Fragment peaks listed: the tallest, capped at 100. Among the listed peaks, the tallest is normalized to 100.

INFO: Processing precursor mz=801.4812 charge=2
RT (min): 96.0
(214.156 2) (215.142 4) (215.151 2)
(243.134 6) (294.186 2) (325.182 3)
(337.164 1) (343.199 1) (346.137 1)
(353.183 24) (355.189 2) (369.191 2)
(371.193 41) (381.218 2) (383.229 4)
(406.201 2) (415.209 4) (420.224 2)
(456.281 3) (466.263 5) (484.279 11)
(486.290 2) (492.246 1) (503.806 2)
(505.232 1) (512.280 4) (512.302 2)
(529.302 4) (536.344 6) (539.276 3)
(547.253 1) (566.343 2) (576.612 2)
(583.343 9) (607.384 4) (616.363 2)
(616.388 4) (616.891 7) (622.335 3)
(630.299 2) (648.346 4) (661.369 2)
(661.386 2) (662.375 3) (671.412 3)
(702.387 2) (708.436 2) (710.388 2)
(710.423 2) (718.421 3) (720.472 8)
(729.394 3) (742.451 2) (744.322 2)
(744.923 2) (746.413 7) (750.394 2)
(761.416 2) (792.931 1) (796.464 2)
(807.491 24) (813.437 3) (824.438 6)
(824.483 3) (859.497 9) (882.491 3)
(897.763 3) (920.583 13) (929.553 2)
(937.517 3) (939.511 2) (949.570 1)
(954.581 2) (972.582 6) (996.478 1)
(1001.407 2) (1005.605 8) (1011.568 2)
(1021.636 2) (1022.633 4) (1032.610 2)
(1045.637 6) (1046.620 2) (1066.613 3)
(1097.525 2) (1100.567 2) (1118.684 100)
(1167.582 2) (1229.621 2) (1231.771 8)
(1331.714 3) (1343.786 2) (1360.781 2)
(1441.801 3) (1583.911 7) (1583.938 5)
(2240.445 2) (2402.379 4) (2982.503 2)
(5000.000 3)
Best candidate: ELQLPTLSLAYLLK - near certain
Theoretical neutral mass: 1600.9440 Da
Precursor error: +2.4 ppm
Matched intensity: 58%
Backbone bonds with an ion: 9 of 13
Neutral mass: 1600.948 Da
Order not fixed by the main ion series: E1-L2, Y11-K14
Annotated peaks:
  215.142 a2
  243.134 b2
  343.199 a3
  353.183 b3-H2O
  371.193 b3
  456.281 a4
  466.263 b4-H2O
  484.279 b4
  536.344 y4
  583.343 int. PTLSLA
  607.384 y5
  616.388 y11²⁺
  616.891 y11²⁺ iso1
  671.412 y12-H2O²⁺
  720.472 y6
  807.491 y7
  882.491 b8
  920.583 y8
  1021.636 y9
  1066.613 b10
  1118.684 y10
  1231.771 y11

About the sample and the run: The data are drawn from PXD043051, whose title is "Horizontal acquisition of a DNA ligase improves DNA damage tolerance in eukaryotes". The biological material was derived from Adineta vaga. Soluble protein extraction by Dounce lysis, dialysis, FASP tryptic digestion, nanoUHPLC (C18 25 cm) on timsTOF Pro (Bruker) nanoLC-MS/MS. Digestion was done with trypsin. Data acquired on timsTOF Pro.